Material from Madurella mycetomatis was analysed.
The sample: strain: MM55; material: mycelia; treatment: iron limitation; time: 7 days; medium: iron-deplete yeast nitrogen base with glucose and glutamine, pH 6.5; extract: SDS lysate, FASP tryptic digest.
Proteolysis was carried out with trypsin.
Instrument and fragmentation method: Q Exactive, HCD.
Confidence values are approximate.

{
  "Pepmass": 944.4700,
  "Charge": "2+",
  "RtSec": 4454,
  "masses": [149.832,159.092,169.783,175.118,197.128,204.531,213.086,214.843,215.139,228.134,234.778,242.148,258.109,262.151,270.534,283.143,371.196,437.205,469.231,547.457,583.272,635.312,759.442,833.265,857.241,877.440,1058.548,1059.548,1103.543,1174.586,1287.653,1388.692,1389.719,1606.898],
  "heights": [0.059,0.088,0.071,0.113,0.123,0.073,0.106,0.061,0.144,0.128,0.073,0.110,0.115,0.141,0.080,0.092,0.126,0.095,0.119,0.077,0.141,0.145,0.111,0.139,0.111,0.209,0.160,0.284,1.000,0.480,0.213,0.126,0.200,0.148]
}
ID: ELQETLAPELEMIESR - 99%
Elemental formula: C80H134N20O30S
Theoretical neutral mass: 1886.9295 Da
Bonds covered: 9 of 15
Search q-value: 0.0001
From protein: Protein hob1 (MMYC01_200599, A0A175VRM9)
Taxon: Madurella mycetomatis
Ions assigned:
y_9: 1103.54
y_10: 1174.59
y_11: 1287.65
y_7: 877.44
y_5: 635.31
a_2: 215.14
y_2: 262.15
b_5-H2O: 583.27
y_12: 1388.69
b_3: 371.20
internal QE: 258.11
y_1: 175.12
internal LQ: 242.15